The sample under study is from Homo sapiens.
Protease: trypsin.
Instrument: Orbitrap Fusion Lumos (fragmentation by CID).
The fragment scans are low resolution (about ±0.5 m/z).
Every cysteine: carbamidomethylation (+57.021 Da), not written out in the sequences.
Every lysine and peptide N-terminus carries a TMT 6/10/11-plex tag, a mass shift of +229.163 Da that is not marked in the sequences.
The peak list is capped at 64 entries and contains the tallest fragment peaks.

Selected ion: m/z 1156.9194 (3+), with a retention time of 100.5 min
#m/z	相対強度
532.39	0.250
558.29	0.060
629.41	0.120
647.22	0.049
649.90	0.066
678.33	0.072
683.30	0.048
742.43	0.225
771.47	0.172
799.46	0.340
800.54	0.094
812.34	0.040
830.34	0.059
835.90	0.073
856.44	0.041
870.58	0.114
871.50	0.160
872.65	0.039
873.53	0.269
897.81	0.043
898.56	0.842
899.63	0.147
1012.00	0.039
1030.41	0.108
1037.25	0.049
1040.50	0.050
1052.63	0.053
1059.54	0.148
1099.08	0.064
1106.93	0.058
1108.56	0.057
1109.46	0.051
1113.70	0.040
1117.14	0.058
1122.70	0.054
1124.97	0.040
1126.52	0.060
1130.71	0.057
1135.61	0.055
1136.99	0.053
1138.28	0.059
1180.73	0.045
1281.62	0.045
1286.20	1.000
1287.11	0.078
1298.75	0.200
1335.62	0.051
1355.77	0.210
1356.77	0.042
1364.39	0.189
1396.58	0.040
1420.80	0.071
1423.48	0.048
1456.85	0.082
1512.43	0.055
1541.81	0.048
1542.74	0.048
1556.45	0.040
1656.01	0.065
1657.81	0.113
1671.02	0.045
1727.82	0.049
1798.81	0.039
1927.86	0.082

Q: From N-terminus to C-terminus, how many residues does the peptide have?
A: It has 29 residues.

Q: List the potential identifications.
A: EAQALGVPGGSAETTEAEWGPAAWPEDKR (almost certain, 99%)

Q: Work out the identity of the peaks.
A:
532.39: y2
558.29: b3
629.41: b4
649.90: y9^2+
742.43: b5
771.47: a6 or y11^2+
799.46: b6
800.54: b6 isotope
835.90: y12^2+
856.44: y5-NH3
870.58: a7
871.50: y13^2+
873.53: y5
898.56: b7
899.63: b7 isotope
1037.25: y16^2+
1052.63: b9
1059.54: y6
1113.70: y7-NH3
1130.71: y7
1136.99: y18^2+
1180.73: y19^2+
1281.62: y9-NH3
1286.20: y22^2+
1298.75: y9
1335.62: y23^2+
1355.77: y10
1356.77: y10 isotope
1364.39: y24^2+
1420.80: y25^2+
1541.81: y11
1542.74: y11 isotope
1727.82: b16
1798.81: b17
1927.86: b18

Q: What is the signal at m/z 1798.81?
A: m/z 1798.81 is b17: the first 17 residues (EAQALGVPGGSAETTEA), charge 1+.

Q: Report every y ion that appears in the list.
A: y2, y5, y6, y7, y9, y10, y11, y12, y13, y16, y18, y19, y22, y23, y24 and y25.

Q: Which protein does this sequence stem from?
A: Leukocyte receptor cluster member 9 (LENG9, Q96B70), residues 279 to 307.

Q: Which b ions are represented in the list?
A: b3, b4, b5, b6, b7, b9, b16, b17 and b18.